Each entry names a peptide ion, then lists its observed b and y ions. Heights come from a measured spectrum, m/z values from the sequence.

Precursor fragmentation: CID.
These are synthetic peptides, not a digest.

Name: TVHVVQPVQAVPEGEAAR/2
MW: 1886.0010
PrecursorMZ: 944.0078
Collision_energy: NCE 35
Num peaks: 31
317.193 2 y_3
338.182 18 b_3
437.251 25 b_4
503.257 7 y_5
536.319 24 b_5
563.796 2 y_11²⁺
579.835 2 b_11²⁺
612.323 1 y_12²⁺
632.300 2 y_6
664.378 40 b_6
725.886 4 y_14²⁺
729.353 73 y_7
761.430 2 b_7
785.915 1 b_15²⁺
828.421 8 y_8
843.950 43 y_16²⁺
860.499 8 b_8
899.458 11 y_9
988.557 7 b_9
1027.517 9 y_10
1059.595 6 b_10
1126.585 5 y_11
1158.663 45 b_11
1223.638 100 y_12
1255.716 1 b_12
1351.696 33 y_13
1384.758 3 b_13
1450.765 26 y_14
1549.833 7 y_15
1570.822 1 b_15
1712.897 2 b_17

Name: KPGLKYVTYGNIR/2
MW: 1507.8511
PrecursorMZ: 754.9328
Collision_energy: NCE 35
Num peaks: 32
226.155 6 b_2
344.213 2 b_6²⁺
362.193 4 y_6²⁺
396.261 21 b_4
402.246 4 y_3
411.727 2 y_7²⁺
444.271 6 b_8²⁺
459.267 9 y_4
493.259 2 y_8²⁺
524.355 23 b_5
525.803 4 b_9²⁺
554.313 6 b_10²⁺
557.306 6 y_9²⁺
611.335 2 b_11²⁺
613.848 11 y_10²⁺
622.331 26 y_5
642.359 15 y_11²⁺
667.877 9 b_12²⁺
687.419 11 b_6
690.885 100 y_12²⁺
723.378 72 y_6
786.487 9 b_7
822.447 49 y_7
887.535 4 b_8
985.510 98 y_8
1050.598 6 b_9
1113.605 32 y_9
1221.663 4 b_11
1226.689 17 y_10
1283.711 34 y_11
1334.747 6 b_12
1380.763 9 y_12

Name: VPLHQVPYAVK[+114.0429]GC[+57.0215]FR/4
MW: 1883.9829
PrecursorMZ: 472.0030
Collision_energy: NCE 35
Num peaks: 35
175.119 2 y_1
197.128 2 b_2
261.131 2 y_5³⁺
288.169 8 b_5²⁺
322.187 3 y_2
337.703 15 b_6²⁺
372.187 3 y_8³⁺
386.229 5 b_7²⁺
391.192 22 y_5²⁺
404.538 39 y_9³⁺
440.727 8 y_6²⁺
447.271 36 b_4
449.591 17 b_11³⁺
476.245 2 y_7²⁺
482.218 3 y_3
503.279 9 b_9²⁺
521.942 6 b_13³⁺
525.933 4 y_12³⁺
539.240 24 y_4
552.814 10 b_10²⁺
557.777 12 y_8²⁺
563.628 15 y_13³⁺
570.964 1 b_14³⁺
575.330 12 b_5
595.979 100 y_14³⁺
606.303 52 y_9²⁺
655.837 4 y_10²⁺
673.883 2 b_11²⁺
674.398 13 b_6
719.867 2 y_11²⁺
781.377 4 y_5
782.409 2 b_13²⁺
788.396 2 y_12²⁺
951.483 1 y_7
1005.552 2 b_9

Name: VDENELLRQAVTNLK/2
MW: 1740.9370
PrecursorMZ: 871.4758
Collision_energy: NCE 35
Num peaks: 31
260.197 3 y_2
374.240 6 y_3
458.188 5 b_4
475.287 26 y_4
549.283 3 b_9²⁺
574.356 9 y_5
578.364 7 y_10²⁺
584.801 10 b_10²⁺
587.231 3 b_5
634.336 5 b_11²⁺
642.885 4 y_11²⁺
645.393 5 y_6
684.859 1 b_12²⁺
700.315 28 b_6
741.881 5 b_13²⁺
764.428 100 y_13²⁺
773.452 6 y_7
798.423 21 b_14²⁺
813.399 4 b_7
821.942 5 y_14²⁺
929.553 13 y_8
969.500 14 b_8
1042.637 9 y_9
1097.559 11 b_9
1155.721 8 y_10
1168.596 29 b_10
1267.664 67 b_11
1284.763 1 y_11
1368.712 20 b_12
1482.755 17 b_13
1595.839 14 b_14

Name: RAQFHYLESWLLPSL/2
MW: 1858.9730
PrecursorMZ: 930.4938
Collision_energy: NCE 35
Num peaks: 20
316.187 19 y_3
429.271 7 y_4
503.272 2 b_4
523.264 5 b_8²⁺
566.780 5 b_9²⁺
640.331 5 b_5
659.820 12 b_10²⁺
716.362 40 b_11²⁺
728.434 2 y_6
772.904 100 b_12²⁺
803.395 5 b_6
815.466 1 y_7
821.430 8 b_13²⁺
864.946 8 b_14²⁺
916.479 3 b_7
1045.521 8 b_8
1132.553 3 b_9
1318.633 6 b_10
1431.717 13 b_11
1544.801 48 b_12

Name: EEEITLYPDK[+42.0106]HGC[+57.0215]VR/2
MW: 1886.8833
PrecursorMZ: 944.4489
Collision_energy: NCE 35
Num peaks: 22
388.135 3 b_3
491.239 5 y_4
501.219 1 b_4
505.745 4 y_8²⁺
587.277 4 y_9²⁺
602.267 3 b_5
628.298 7 y_5
643.819 2 y_10²⁺
694.343 10 y_11²⁺
715.351 5 b_6
750.885 7 y_12²⁺
798.404 15 y_6
815.406 7 y_13²⁺
878.414 9 b_7
879.928 6 y_14²⁺
913.431 4 y_7
1010.484 100 y_8
1173.547 45 y_9
1286.631 10 y_10
1387.679 10 y_11
1397.658 3 b_11
1713.779 1 b_14

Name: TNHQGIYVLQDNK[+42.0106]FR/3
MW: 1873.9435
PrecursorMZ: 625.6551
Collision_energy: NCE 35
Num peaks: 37
216.098 1 b_2
303.672 4 y_4²⁺
322.187 29 y_2
326.164 6 b_6²⁺
353.157 3 b_3
361.185 11 y_5²⁺
407.696 13 b_7²⁺
425.214 27 y_6²⁺
457.230 40 b_8²⁺
481.756 50 y_7²⁺
492.293 18 y_3
513.772 96 b_9²⁺
531.291 27 y_8²⁺
538.237 13 b_5
577.801 59 b_10²⁺
606.336 33 y_4
612.822 34 y_9²⁺
635.315 3 b_11²⁺
651.321 25 b_6
669.364 2 y_10²⁺
692.336 10 b_12²⁺
697.875 1 y_11²⁺
721.363 100 y_5
761.904 8 y_12²⁺
777.389 31 b_13²⁺
814.384 24 b_7
830.434 11 y_13²⁺
849.421 99 y_6
850.923 42 b_14²⁺
887.455 2 y_14²⁺
913.453 50 b_8
962.505 32 y_7
1026.537 18 b_9
1061.574 10 y_8
1154.595 2 b_10
1224.637 1 y_9
1269.622 1 b_11

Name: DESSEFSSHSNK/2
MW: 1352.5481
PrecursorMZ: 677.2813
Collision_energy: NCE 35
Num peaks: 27
245.077 15 b_2
261.156 6 y_2
330.159 1 y_6²⁺
332.109 10 b_3
348.188 18 y_3
403.693 2 y_7²⁺
419.141 3 b_4
468.215 6 y_8²⁺
485.247 17 y_4
503.691 4 b_9²⁺
511.731 23 y_9²⁺
548.183 7 b_5
555.247 100 y_10²⁺
572.279 27 y_5
604.229 4 b_11²⁺
619.768 44 y_11²⁺
659.311 89 y_6
695.252 4 b_6
782.284 3 b_7
806.379 80 y_7
869.316 2 b_8
935.422 26 y_8
1006.375 13 b_9
1022.454 27 y_9
1093.407 10 b_10
1109.486 28 y_10
1207.450 8 b_11